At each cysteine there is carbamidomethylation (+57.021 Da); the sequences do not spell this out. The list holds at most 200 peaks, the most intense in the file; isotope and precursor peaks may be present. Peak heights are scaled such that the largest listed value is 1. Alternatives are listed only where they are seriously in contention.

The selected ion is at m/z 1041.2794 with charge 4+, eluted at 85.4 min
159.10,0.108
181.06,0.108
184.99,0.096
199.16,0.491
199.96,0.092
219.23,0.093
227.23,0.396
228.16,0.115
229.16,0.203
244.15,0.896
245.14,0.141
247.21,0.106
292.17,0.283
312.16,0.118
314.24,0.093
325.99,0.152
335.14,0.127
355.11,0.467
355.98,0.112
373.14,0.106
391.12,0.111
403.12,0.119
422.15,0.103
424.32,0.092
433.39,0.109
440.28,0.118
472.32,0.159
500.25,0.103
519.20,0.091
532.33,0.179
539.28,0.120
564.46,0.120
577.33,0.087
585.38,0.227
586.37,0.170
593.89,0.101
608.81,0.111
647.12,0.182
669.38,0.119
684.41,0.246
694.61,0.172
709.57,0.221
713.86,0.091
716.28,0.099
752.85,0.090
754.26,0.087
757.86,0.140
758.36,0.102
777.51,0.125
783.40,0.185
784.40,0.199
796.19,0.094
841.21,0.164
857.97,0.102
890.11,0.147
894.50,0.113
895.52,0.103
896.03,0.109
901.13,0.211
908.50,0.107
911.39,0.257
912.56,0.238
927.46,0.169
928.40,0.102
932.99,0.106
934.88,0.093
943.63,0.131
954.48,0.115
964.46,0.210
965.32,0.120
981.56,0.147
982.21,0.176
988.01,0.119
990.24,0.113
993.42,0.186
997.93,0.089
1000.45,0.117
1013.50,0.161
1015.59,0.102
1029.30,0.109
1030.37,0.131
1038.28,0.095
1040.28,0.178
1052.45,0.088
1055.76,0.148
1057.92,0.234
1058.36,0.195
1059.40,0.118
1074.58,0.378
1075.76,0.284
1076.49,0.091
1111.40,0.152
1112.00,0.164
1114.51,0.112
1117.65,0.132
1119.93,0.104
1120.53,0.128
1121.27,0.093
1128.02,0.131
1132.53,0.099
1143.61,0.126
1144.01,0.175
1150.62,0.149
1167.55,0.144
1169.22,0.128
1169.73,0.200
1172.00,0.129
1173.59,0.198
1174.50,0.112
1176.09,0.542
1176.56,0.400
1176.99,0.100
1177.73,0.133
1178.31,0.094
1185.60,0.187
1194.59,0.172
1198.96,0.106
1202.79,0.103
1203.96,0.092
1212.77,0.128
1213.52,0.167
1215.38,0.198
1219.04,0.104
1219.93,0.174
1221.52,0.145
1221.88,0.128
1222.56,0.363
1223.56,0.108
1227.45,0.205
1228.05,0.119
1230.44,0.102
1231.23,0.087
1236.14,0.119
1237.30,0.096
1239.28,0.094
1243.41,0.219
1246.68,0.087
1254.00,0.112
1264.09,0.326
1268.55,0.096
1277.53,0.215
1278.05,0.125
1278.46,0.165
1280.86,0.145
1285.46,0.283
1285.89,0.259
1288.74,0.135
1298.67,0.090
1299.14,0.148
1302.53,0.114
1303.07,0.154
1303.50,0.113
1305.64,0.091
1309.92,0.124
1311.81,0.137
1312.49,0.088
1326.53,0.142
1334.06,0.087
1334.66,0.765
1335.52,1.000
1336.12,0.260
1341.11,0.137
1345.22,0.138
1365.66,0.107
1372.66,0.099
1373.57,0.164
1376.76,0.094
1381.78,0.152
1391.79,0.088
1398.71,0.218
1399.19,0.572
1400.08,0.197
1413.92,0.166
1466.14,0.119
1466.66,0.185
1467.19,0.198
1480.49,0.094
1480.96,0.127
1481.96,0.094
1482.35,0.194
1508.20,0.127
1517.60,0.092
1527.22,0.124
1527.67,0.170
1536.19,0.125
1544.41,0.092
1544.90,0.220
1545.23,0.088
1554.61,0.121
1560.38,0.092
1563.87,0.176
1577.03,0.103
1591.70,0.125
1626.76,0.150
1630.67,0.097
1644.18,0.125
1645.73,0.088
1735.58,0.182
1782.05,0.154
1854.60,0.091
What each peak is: y2 (244.15), b22++ (1334.66), b19++ (1176.09), a2 (199.16), b2 (227.23), y9 (1074.58), b31+++ (1264.09), y9 M+1 (1075.76), y21++ (1285.89), y6 (684.41), y5 (585.38), b23++ (1398.71), y10-NH3 (1185.60), y7 (783.40), y4 (472.32), b10 (1150.62), b6 (669.38), y8-NH3 (894.50), y11 (1365.66), y3 (373.14), b10-H2O (1132.53), b17++ (1038.28), b25++ (1544.41)
Likeliest peptide: ILVLDDTNHERERLEQLFEMADQYQYQVVLVEPK at M+1 - very likely, 85%
Calculated monoisotopic mass: 4160.0888 Da | Explained intensity: 20% | Cleavages seen: 15 of 33

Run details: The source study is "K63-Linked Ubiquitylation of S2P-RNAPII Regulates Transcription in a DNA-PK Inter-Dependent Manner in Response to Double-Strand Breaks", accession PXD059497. The sample is from Homo sapiens. The study examines which proteins interact with serine-2-phosphorylated RNA polymerase II (Polr2a) after DNA double-strand breaks. U2OS cells were left untreated or treated with neocarzinostatin for 30 minutes or 2 hours. Lysates were immunoprecipitated with an anti-S2P-RNAPII antibody or control IgG and analysed by label-free quantitation. Sample conditions: strain: U2OS; material: cell lysate immunoprecipitate; treatment: untreated control; antibody: control IgG; extract: immunoprecipitation, on-bead digestion. Digestion of the proteins employed trypsin. Fragmentation by HCD; spectra measured on Orbitrap Fusion Lumos. MS2 resolution: low (0.5 m/z tolerance).